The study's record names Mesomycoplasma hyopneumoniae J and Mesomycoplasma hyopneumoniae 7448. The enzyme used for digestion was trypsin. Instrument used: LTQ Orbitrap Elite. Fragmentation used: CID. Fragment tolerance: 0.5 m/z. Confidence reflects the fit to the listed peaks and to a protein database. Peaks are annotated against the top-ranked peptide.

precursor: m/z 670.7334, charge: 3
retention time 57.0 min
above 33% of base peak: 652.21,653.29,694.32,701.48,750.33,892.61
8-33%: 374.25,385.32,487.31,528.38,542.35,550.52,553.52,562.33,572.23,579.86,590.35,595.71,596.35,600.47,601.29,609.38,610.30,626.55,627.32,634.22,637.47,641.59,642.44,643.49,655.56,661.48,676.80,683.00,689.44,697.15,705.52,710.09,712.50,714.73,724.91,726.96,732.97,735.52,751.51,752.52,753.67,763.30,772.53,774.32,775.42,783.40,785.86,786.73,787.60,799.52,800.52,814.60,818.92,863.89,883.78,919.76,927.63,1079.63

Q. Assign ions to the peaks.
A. 487.31 is y5; 600.47 is y6 +L; 701.48 is y7 +T; 814.60 is y8 +L; 927.63 is y9 +I; 528.38 is y10++ +Q; 641.59 is y12++ +PE; 705.52 is y13++ +K; 892.61 is y16++ +M[Oxidation]NL; 542.35 is b9++; 655.56 is b11++ +IL; 374.25 is y4 or b3; 818.92 is y15++ or b14++

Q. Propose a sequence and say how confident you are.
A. {"ILM[Oxidation]NLKPEQILTLLGLGK": 0.90}

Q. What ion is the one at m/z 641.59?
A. You are looking at y12++ at m/z 641.59, which corresponds to the last 12 residues (PEQILTLLGLGK), charge 2+.